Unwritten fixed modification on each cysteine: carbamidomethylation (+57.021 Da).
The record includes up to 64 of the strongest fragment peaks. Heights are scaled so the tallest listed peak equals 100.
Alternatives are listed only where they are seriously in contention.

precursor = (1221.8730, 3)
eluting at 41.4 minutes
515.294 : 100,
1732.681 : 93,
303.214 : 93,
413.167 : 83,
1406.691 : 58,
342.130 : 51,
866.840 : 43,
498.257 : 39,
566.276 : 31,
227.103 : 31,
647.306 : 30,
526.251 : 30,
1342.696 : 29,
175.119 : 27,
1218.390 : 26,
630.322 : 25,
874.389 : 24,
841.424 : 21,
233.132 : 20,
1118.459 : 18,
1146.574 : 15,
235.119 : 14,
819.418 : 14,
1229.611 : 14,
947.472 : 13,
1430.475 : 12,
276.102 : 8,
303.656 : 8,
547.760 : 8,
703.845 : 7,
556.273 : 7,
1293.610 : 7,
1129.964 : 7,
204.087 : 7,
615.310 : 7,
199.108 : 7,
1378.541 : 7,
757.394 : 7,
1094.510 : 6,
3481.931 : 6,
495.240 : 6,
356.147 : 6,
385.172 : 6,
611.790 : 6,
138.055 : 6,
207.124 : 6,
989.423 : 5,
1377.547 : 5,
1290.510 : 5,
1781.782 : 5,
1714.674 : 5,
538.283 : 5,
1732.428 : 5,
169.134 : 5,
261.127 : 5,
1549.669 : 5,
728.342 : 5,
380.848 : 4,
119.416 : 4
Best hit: M(ox)LPHAPGVQM(ox)QAIPEDAIPEESGDEDEDDPDKR 99%
Calculated monoisotopic mass: 3662.5989 Da
Error: -0.5 ppm
Matched intensity: 82%
Cleavages seen: 19 of 32
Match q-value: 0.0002
Precursor neutral mass: 3662.597 Da
Residues the ladder does not order: M1-L2, P3-H4, P6-V8, P14-I18, P19-E21, G23-D24, E27-D28, P30-D31
Fragment matches: 175.119 (y1 +R) | 303.214 (y2 +K) | 515.294 (y4 +PD) | 630.322 (y5 +D) | 874.389 (y7 +ED) | 989.423 (y8 +D) | 1118.459 (y9 +E) | 1290.510 (y11 +GD) | 1377.547 (y12 +S) | 1732.681 (y15 +PEE) | 866.840 (y15++) | 1549.669 (y28++) | 261.127 (b2 +M(ox)L) | 495.240 (b4 +PH) | 566.276 (b5 +A) | 819.418 (b8 +PGV) | 947.472 (b9 +Q) | 1094.510 (b10 +M(ox)) | 547.760 (b10++) | 611.790 (b11++ +Q) | 1293.610 (b12 +A) | 647.306 (b12++) | 1406.691 (b13 +I) | 703.845 (b13++) | 1714.674 (y15-H2O) | 1229.611 (b12-CH4SO) | 1342.696 (b13-CH4SO) | 233.132 (a2) | 538.283 (a5) | 199.108 (PE-CO internal) | 207.124 (PH-CO internal) | 227.103 (PE internal) | 235.119 (PH internal) | 276.102 (QM(ox) internal) | 342.130 (PED internal) | 356.147 (PEE internal) | 413.167 (PEDA internal) | 526.251 (PEDAI internal) | 1378.541 (y12 M+1)

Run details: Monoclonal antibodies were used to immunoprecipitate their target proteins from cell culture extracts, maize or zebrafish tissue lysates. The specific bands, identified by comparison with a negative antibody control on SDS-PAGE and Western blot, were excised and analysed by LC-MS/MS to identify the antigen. Recorded for this sample: material: SDS-PAGE gel band of immunoprecipitate; treatment: immunoprecipitation with monoclonal antibody; extract: antibody pull-down, in-gel digest. Protease used: trypsin. Peptide fragmentation: HCD.